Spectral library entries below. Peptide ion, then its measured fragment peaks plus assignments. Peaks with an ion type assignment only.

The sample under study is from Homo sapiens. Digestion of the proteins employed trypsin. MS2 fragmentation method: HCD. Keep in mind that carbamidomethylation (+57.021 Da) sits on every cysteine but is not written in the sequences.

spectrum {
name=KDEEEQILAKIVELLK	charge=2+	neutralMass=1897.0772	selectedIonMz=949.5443
129.10/100 (y1-H2O)
130.09/20 (y1-NH3)
147.11/25 (y1)
213.16/13 (internal IV)
226.12/16 (b2-H2O)
229.12/15 (internal VE)
244.13/18 (b2)
260.20/25 (y2)
342.20/44 (internal IVE)
373.28/23 (y3)
426.31/17 (internal ILAK)
455.29/13 (internal IVEL)
484.20/17 (b4-H2O)
484.32/18 (y4-H2O)
502.32/23 (y4)
583.38/20 (y5-H2O)
601.40/58 (y5)
631.26/21 (b5)
696.46/19 (y6-H2O)
714.47/20 (y6)
759.31/26 (b6)
819.94/19 (b14 2+)
827.98/26 (y14 2+)
842.57/23 (y7)
872.40/95 (b7)
885.50/19 (y15 2+)
913.60/51 (y8)
967.46/50 (b8-H2O)
985.49/44 (b8)
1026.69/69 (y9)
1056.52/52 (b9)
1184.61/24 (b10)
1267.85/17 (y11)
}
Assignment confidence: secure